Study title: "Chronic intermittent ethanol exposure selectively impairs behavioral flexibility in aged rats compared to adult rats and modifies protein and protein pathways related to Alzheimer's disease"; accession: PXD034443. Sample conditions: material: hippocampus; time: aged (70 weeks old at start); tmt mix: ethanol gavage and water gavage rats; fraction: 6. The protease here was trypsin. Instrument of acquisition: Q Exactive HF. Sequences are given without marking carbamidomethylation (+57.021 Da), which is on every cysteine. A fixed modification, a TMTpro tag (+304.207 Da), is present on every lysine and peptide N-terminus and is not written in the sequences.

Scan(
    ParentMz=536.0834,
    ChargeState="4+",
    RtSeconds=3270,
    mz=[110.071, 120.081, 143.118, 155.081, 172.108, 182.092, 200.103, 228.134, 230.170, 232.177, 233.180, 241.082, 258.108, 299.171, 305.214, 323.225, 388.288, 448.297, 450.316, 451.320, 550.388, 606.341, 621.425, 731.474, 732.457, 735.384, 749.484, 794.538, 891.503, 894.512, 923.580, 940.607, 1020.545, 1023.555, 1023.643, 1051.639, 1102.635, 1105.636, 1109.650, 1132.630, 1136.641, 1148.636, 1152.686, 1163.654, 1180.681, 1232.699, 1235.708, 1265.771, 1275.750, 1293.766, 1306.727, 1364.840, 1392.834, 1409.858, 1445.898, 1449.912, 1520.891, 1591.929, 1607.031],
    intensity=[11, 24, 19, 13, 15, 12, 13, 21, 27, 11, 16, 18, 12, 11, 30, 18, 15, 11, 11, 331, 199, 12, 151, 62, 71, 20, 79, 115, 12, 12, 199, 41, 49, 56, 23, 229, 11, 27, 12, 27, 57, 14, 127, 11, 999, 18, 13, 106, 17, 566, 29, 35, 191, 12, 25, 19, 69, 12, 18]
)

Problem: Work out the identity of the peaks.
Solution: QA-CO internal (172.108); QA internal (200.103); VQ internal (228.134); EQ internal (258.108); VQA internal (299.171); cleaved tag (305.214); y1 (451.320); y2 (550.388); y3 (621.425); y4-H2O (731.474); y4-NH3 (732.457); y4 (749.484); b2 (794.538); b3 (923.580); a4 (1023.643); b4 (1051.639); a5 (1152.686); b5-NH3 (1163.654); b5 (1180.681); a6 (1265.771); b6-H2O (1275.750); b6 (1293.766); a7 (1364.840); b7 (1392.834); b8 (1520.891); b9 (1591.929)

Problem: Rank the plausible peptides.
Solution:
* GKEQELVQAVK, 0.99

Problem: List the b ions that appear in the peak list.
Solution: b2, b3, b4, b5, b6, b7, b8 and b9.

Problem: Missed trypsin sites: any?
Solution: Yes, 1; the enzyme did not cut after K2.

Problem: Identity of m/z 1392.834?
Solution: m/z 1392.834: b7, the first 7 residues (GKEQELV), charge 1+.

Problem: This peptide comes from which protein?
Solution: Caskin-1 (Caskin1, Q8VHK2), residues 2 to 12.